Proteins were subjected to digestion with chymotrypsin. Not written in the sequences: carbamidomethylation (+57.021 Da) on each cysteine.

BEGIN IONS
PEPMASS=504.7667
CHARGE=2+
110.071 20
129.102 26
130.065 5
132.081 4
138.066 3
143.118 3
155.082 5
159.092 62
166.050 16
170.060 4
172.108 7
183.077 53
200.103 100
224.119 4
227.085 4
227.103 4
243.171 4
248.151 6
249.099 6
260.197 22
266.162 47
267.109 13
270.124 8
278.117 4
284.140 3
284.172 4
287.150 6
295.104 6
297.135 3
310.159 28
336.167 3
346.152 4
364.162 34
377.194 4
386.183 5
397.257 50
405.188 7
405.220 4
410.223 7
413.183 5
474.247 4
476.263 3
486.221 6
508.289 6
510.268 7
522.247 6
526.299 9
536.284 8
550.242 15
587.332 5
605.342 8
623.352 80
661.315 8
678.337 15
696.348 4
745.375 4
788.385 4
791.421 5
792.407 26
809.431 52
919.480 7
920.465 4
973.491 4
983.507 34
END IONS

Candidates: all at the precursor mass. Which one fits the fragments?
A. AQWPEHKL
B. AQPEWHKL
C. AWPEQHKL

(A)

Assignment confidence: 0.99
Ion assignments:
ion	m/z
H immonium	110.071
W immonium	159.092
a2	172.108
b2-NH3	183.077
b2	200.103
internal-PE	227.103
y2-NH3	243.171
internal-EH-H2O	249.099
y2	260.197
internal-HK	266.162
internal-EH	267.109
internal-WP	284.140
internal-PEH-H2O	346.152
internal-PEH	364.162
b3	386.183
y3	397.257
y6 2+	405.220
internal-WPE	413.183
y4-H2O	508.289
y4	526.299
internal-WPEH	550.242
y5-H2O	605.342
y5	623.352
y6-H2O	791.421
y6-NH3	792.407
y6	809.431
y7-H2O	919.480
y7-NH3	920.465